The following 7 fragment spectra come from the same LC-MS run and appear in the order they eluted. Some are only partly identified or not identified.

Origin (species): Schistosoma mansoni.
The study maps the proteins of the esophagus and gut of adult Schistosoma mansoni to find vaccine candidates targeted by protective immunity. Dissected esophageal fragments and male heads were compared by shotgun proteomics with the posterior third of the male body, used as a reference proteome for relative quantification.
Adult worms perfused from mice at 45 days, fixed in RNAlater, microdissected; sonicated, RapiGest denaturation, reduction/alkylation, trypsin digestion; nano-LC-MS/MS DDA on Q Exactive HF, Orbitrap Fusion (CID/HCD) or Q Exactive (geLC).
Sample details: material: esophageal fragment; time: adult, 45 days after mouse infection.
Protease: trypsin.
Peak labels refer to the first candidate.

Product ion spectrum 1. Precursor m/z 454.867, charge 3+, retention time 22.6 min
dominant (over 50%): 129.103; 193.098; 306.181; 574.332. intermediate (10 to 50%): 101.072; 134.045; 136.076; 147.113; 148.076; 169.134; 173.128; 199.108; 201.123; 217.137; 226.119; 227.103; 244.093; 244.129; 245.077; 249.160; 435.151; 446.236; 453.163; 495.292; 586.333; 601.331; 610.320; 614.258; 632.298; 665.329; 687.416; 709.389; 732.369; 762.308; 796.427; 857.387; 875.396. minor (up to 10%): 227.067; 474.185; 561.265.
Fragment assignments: 134.05 (y1 +D), 244.13 (b2 +DK), 474.19 (b4 +DD), 762.31 (b6 +C(cam)K), 875.40 (b7 +L), 244.09 (y2-H2O), 245.08 (y2-NH3), 226.12 (b2-H2O), 227.10 (b2-NH3), 857.39 (b7-H2O), 101.07 (immonium Q)
Shortlist:
#1 DKDDC(cam)KLPEQD (99%)
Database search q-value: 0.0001 | Taxon: Schistosoma mansoni
Likely also present: LSVDYGKK, 2+, precursor 455.26. Ions: 147.11 (y1), 201.12 (b2), 495.29 (y4), 610.32 (y5), 709.39 (y6), 796.43 (y7)

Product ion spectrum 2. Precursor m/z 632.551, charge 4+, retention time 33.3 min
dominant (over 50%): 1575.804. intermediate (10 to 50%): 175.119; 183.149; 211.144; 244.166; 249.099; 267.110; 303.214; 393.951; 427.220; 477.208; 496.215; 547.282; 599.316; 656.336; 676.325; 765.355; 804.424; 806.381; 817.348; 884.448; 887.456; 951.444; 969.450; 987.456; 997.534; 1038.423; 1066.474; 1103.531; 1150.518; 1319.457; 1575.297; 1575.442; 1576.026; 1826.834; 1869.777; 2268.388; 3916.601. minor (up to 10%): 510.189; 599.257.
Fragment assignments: 303.21 (y2 +RK), 547.28 (y4 +ED), 676.33 (y5 +E), 804.42 (y6 +K), 951.44 (y7 +M(ox)), 1066.47 (y8 +D), 987.46 (b10), 1150.52 (b11 +Y), 887.46 (y7-CH4SO), 1103.53 (y9-CH4SO), 806.38 (b9-H2O), 969.45 (b10-H2O), 244.17 (a3), 427.22 (int PLTD)
Shortlist:
#1 GLTGEHAGTYYPLTDM(ox)KEEDRK (90%)
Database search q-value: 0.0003

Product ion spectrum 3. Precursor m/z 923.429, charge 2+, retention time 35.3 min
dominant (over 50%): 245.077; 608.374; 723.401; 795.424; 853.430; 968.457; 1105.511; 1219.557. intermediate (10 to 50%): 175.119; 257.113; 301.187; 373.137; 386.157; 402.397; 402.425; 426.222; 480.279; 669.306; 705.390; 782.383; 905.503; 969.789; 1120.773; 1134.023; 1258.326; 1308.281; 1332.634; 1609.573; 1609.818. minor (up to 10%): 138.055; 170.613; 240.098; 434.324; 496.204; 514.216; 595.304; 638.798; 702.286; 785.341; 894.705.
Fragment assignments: 175.12 (y1 +R), 426.22 (y3 +HN), 669.31 (y5 +NE), 782.38 (y6 +L), 853.43 (y7 +A), 968.46 (y8 +D), 1105.51 (y9 +H), 1219.56 (y10 +N), 1332.63 (y11 +L), 257.11 (b2 +(ac)-VD), 386.16 (b3 +E), 514.22 (b4 +Q), 496.20 (b4-H2O), 245.08 (int DE), 373.14 (int DEQ)
Shortlist:
#1 (ac)-VDEQLNHDALNEHNR (99%)
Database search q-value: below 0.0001

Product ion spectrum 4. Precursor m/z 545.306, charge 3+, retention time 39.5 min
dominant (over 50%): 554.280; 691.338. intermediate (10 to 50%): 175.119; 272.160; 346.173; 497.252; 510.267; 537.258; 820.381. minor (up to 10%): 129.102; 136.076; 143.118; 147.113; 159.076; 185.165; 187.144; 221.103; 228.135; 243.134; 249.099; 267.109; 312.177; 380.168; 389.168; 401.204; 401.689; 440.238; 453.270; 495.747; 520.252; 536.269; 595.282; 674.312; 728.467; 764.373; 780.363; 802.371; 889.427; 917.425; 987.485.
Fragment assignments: 147.11 (y1 +K), 728.47 (y6), 129.10 (y1-H2O), 221.10 (b2-H2O), 674.31 (b6-H2O), 889.43 (b8-NH3), 987.49 (b9-H2O)
Shortlist:
#1 THHNTTTLVQILQK (60%)
#2 none of these (40%)

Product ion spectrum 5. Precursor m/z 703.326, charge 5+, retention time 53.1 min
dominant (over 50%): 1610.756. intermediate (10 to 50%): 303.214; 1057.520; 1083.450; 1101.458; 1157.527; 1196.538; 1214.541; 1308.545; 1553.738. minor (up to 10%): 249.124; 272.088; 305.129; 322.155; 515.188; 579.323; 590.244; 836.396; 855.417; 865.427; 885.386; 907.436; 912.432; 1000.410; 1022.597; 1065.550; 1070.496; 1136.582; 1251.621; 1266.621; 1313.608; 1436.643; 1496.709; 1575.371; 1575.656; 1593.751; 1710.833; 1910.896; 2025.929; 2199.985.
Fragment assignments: 303.21 (y2 +KR), 579.32 (y4 +FE), 1266.62 (y9), 1496.71 (y11 +TE), 1553.74 (y12 +G), 1610.76 (y13 +G), 855.42 (y14²⁺ +V), 912.43 (y15²⁺ +N), 1910.90 (y16 +S), 2025.93 (y17 +D), 2199.99 (y19 +SS), 885.39 (b8), 1000.41 (b9 +D), 1101.46 (b10 +T), 1214.54 (b11 +I), 1313.61 (b12 +V), 1436.64 (y25-H2O²⁺), 1083.45 (b10-H2O), 1196.54 (b11-H2O), 515.19 (int HDFD)
Shortlist:
#1 ANNSVHDFDTIVSSDSNVGGTESWREEFEKR (99%)
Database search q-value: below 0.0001 | Taxon: Schistosoma mansoni
Likely also present: TFSYAGFEMQPK, 2+, precursor 703.33. Ions: 249.12 (b2), 836.40 (y7), 907.44 (y8), 1070.50 (y9), 1157.53 (y10)

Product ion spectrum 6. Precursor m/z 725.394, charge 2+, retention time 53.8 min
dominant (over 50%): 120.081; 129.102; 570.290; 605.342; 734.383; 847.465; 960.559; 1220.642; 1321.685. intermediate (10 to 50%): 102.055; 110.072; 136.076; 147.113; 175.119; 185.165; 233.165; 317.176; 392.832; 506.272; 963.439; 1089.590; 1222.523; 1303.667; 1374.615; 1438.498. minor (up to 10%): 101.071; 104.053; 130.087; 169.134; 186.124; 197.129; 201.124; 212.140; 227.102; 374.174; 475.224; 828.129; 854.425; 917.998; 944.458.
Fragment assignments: 175.12 (y1 +R), 506.27 (y4 +PFS), 605.34 (y5 +V), 734.38 (y6 +E), 847.47 (y7 +I), 960.56 (y8 +L), 1089.59 (y9 +E), 1220.64 (y10 +M), 1321.69 (y11 +T), 1303.67 (y11-H2O), 212.14 (b2-H2O), 169.13 (int VP-CO), 197.13 (int VP), 374.17 (int MEL), 475.22 (int TMEL), 102.06 (immonium E), 104.05 (immonium M), 120.08 (immonium F)
Shortlist:
#1 KTMELIEVPFSR (99%)
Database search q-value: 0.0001 | Taxon: Schistosoma mansoni

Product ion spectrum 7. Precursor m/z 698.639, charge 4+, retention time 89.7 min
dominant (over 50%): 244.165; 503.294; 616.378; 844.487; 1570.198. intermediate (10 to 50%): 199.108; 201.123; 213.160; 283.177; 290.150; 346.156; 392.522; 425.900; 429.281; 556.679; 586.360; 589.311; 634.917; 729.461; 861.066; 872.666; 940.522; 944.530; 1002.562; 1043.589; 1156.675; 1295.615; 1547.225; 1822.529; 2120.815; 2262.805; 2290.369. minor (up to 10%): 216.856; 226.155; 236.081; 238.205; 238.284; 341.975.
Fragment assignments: 244.17 (y2 +PK), 429.28 (y4 +GK), 589.31 (y5 +C(cam)), 944.53 (y8 +ELL), 1043.59 (y9 +V), 1156.68 (y10 +L), 213.16 (b2 +LV), 940.52 (b10), 226.16 (y2-H2O), 283.18 (int GKP), 290.15 (int AFA), 346.16 (int C(cam)GK)
Shortlist:
#1 LVTSRGPGTAFAFAMKLVELLC(cam)GKPK (90%)
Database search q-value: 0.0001 | Taxon: Schistosoma mansoni